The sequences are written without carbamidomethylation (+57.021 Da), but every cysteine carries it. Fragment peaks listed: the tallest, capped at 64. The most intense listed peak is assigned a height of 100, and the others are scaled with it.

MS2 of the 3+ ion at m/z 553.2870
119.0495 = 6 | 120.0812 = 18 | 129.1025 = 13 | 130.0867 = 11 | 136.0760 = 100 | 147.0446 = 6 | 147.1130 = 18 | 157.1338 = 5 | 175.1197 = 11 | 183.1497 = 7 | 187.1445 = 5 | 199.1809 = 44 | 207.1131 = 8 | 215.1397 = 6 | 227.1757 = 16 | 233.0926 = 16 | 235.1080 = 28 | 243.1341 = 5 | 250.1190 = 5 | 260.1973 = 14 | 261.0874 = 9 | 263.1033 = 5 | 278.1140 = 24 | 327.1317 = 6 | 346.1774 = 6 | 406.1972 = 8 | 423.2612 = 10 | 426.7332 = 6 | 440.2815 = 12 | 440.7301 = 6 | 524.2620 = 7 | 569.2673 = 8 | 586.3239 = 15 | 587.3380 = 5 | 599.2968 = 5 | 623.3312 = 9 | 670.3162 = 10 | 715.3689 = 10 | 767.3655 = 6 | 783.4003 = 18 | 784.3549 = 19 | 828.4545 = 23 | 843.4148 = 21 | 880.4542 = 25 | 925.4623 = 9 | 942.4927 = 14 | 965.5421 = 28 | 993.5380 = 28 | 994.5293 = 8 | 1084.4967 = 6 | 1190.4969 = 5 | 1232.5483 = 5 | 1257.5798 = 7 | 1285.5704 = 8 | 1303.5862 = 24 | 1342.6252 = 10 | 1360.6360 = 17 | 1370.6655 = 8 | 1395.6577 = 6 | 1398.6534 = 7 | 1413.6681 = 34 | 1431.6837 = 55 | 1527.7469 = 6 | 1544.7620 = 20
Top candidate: LLAYLGDVAVNGSSIK + a calcium ion in place of two protons (+37.947 Da) (site open) - good
Measured neutral mass: 1656.839 Da
Assigned peaks:
129.1025 y_1-H2O
130.0867 y_1-NH3
136.0760 imm(Y)
147.1130 y_1
199.1809 a_2
207.1131 AY-CO internal
227.1757 b_2
235.1080 AY internal
260.1973 y_2
599.2968 y_12²⁺
784.3549 b_7
1084.4967 y_11
1342.6252 y_13-H2O
1360.6360 y_13
1370.6655 a_14
1398.6534 b_14
1413.6681 y_14-H2O
1431.6837 y_14
1527.7469 y_15-NH3
1544.7620 y_15

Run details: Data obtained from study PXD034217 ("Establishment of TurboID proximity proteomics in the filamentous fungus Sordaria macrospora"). The analysed material came from Sordaria macrospora. Experimental condition: material: mycelium; medium: Sordaria Westergaard's medium with 50 nM biotin and 40 mg/L arginine; time: 4 days growth; treatment: biotin boost 10 µM, 30 min; extract: biotin affinity purification (Strep-Tactin). For digestion, trypsin was used. Tandem mass spectra were obtained on Q Exactive HF. Multiply charged fragments may be listed at their singly charged m/z, since the data were charge-deconvoluted.